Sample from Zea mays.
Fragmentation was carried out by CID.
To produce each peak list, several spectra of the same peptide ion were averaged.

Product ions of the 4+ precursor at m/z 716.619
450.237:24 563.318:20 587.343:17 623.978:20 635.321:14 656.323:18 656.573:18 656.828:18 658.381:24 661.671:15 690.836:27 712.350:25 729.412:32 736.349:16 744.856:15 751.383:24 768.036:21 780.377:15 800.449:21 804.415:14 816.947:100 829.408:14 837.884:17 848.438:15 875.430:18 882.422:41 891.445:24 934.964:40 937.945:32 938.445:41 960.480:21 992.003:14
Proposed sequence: GAIHAIMGMLSSSVKPWHC(cam)AAAELIGR (prob. 0.99)
Monoisotopic mass: 2862.4455 Da; Share of listed intensity explained: 57%; Residues the ladder does not order: G1-I3, H4-A5, M7-G8, V14-K15, P16-H18, E23-R27
Fragment ions: 450.24 is b(5), 563.32 is b(6), 587.34 is y(5), 635.32 is b(18)³⁺, 656.32 is y(24)⁴⁺, 656.57 is y(24)⁴⁺ iso1, 656.83 is y(24)⁴⁺ iso2, 658.38 is y(6), 690.84 is y(12)²⁺, 712.35 is b(20)³⁺, 729.41 is y(7), 751.38 is b(8), 800.45 is y(8), 804.42 is y(14)²⁺, 875.43 is b(17)-NH3²⁺, 882.42 is b(9), 891.45 is y(16)²⁺, 934.96 is y(17)²⁺, 960.48 is y(9)